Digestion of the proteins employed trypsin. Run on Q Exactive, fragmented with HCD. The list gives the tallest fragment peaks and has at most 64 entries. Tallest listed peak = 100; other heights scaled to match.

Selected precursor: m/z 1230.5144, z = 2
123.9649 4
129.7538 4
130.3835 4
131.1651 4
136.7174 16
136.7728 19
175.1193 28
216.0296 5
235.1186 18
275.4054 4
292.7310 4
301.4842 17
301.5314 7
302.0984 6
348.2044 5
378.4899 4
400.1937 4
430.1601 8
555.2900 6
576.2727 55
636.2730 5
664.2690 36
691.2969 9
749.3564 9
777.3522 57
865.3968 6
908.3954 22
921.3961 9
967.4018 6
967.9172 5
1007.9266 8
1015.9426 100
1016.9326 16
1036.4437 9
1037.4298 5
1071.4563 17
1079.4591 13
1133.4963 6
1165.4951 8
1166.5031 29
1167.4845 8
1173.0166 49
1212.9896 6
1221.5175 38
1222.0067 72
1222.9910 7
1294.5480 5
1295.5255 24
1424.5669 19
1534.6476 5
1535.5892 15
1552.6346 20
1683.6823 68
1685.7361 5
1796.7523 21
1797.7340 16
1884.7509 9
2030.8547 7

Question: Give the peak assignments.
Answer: {"1015.94": "y18++", "1222.01": "parent-NH3++", "1683.68": "y15", "777.35": "b7", "576.27": "y5", "1173.02": "y21++", "1221.52": "parent-H2O++", "664.27": "b6", "1166.50": "y11", "175.12": "y1", "1295.53": "y12", "908.40": "b8", "1796.75": "y16", "1552.63": "y14", "1424.57": "y13", "235.12": "internal PH", "1071.46": "y19-NH3++", "1535.59": "y14-NH3", "1079.46": "y10", "749.36": "a7", "1036.44": "b9", "691.30": "y6", "1884.75": "b17", "921.40": "y8", "430.16": "b4", "1165.50": "b10", "2030.85": "y18", "302.10": "b3", "967.40": "y17++", "636.27": "a6", "348.20": "internal PHI", "1294.55": "b11", "1534.65": "y14-H2O", "400.19": "y3-H2O"}

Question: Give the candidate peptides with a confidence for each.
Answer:
- DGEQPHIMQEESGTTEDSAQDR	99%